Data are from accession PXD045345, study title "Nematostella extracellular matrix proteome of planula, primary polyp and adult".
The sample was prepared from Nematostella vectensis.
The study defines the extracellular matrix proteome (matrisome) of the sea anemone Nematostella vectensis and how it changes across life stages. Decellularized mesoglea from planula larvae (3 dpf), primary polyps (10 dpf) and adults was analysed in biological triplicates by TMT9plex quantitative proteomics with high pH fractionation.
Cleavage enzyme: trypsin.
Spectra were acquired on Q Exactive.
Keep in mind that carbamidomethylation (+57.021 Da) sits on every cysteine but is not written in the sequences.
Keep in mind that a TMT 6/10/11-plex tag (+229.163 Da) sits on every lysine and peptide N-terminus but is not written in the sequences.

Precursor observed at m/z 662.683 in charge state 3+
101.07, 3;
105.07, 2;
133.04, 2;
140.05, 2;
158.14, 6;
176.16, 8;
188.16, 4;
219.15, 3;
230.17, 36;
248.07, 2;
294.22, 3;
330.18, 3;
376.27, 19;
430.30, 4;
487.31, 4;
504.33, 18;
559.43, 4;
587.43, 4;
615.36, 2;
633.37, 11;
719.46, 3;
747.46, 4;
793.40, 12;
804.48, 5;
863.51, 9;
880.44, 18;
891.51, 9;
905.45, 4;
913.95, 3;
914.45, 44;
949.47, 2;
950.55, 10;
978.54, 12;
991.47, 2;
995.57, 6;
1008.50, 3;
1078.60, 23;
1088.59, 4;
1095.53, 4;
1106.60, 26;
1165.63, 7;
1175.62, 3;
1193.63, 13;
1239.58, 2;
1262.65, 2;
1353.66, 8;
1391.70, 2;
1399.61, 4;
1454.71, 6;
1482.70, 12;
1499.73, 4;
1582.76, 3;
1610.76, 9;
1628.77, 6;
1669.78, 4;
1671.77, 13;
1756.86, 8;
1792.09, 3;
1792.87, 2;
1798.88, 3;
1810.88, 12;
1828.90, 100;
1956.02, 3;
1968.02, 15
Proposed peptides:
1. KCGSSQSCEQK | very strong
Chemical formula: C72[13C]12H143N20[15N]3O27S2
Theoretical neutral mass: 1985.0279 Da
Explained intensity: 54%
Bonds covered: 10 of 10
Protein: Kazal-like domain-containing protein (NEMVEDRAFT_v1g205537, A7S1Y8)
Position in protein: 324-334
Neutral mass: 1985.027 Da
Peptide ends: one end was not made by the enzyme
Fragment assignments: 101.07 immonium Q, 133.04 immonium C(cam), 230.17 whole tag, 294.22 b1(2+), 376.27 y1, 487.31 y2-NH3, 504.33 y2, 559.43 a1, 587.43 b1, 615.36 y3-H2O, 633.37 y3, 719.46 a2, 747.46 b2, 793.40 y4, 804.48 b3, 863.51 a4, 880.44 y5, 891.51 b4, 950.55 a5, 978.54 b5, 991.47 y6-NH3, 1008.50 y6, 1078.60 a6, 1088.59 b6-H2O, 1095.53 y7, 1106.60 b6, 1165.63 a7, 1175.62 b7-H2O, 1193.63 b7, 1239.58 y9, 1353.66 b8, 1399.61 y10, 1454.71 a9, 1482.70 b9, 1582.76 a10, 1610.76 b10